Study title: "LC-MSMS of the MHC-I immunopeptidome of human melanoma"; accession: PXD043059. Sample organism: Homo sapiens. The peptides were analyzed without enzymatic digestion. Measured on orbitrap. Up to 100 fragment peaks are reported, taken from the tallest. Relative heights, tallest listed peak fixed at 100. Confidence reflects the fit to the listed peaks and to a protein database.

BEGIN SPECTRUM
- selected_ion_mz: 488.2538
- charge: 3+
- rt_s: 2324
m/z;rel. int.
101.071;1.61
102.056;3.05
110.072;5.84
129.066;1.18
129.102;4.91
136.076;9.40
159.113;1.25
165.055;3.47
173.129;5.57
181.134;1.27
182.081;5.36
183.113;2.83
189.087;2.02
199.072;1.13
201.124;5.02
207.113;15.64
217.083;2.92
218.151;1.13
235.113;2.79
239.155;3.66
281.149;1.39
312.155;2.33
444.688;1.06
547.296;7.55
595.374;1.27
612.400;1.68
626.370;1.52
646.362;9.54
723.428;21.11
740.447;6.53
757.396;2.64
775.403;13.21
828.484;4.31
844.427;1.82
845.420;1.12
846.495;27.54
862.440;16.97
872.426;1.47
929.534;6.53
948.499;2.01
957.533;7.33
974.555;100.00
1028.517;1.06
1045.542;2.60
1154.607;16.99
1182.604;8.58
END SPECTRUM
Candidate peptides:
#1 SVRKFSENPHVY (fairly confident)
PTMs: none | Precursor mass error: +2.1 ppm | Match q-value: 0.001 | Source protein: RNA/RNP complex-1-interacting phosphatase (DUSP11, O75319) | Position in protein: 263-274 | Taxon: Homo sapiens
Peak annotations: E immonium 102.056; H immonium 110.072; Y immonium 136.076; a2 159.113; y1 182.081; y2 281.149; b8 948.499; b9-NH3 1028.517; b9 1045.542; a10 1154.607; b10 1182.604